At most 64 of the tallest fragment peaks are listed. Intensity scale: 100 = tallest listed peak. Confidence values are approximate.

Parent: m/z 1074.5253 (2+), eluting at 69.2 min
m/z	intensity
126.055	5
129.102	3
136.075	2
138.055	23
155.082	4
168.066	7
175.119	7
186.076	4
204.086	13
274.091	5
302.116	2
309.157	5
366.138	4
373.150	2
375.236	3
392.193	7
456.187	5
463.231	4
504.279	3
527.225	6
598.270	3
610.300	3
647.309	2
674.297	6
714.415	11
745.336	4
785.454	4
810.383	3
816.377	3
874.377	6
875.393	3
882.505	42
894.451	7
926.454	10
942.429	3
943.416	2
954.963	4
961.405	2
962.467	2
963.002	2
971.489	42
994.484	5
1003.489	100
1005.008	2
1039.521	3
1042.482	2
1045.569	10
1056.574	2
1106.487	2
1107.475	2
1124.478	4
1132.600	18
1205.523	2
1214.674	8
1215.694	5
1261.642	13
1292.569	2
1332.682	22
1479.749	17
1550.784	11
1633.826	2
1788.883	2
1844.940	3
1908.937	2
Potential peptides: {"AAPGP(+15.99)GMAFAESYPAPIETVR": "possible", "AAPGPGM(+15.99)AFAESYPAPIETVR": "possible"}
Source protein: Alpha-2-macroglobulin (LOC127362165, A0A8P4G730)
Location: 727-747
Precursor neutral mass: 2147.036 Da
Assignments under the best match: {"1003.489": "y19++", "882.505": "y8", "1332.682": "y12", "1132.600": "y10", "1479.749": "y13", "1261.642": "y11", "1550.784": "y14", "714.415": "y6", "926.454": "y17++", "1045.569": "y9", "175.119": "y1", "392.193": "b5-H2O", "994.484": "y19-H2O++", "155.082": "PG internal", "785.454": "y7", "954.963": "y18++", "598.270": "b7", "375.236": "y3", "504.279": "y4", "816.377": "b9", "136.075": "Y immonium", "302.116": "P(+15.99)GM internal"}

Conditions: Sampled organism(s): Dicentrarchus labrax. The study characterises the serum proteome of European sea bass by shotgun proteomics and compares serum from fish vaccinated against red-spotted grouper nervous necrosis nodavirus (RGNNV) with serum from unvaccinated fish. Sample details: material: blood serum. Digest: trypsin. The instrument used was Orbitrap Exploris 480.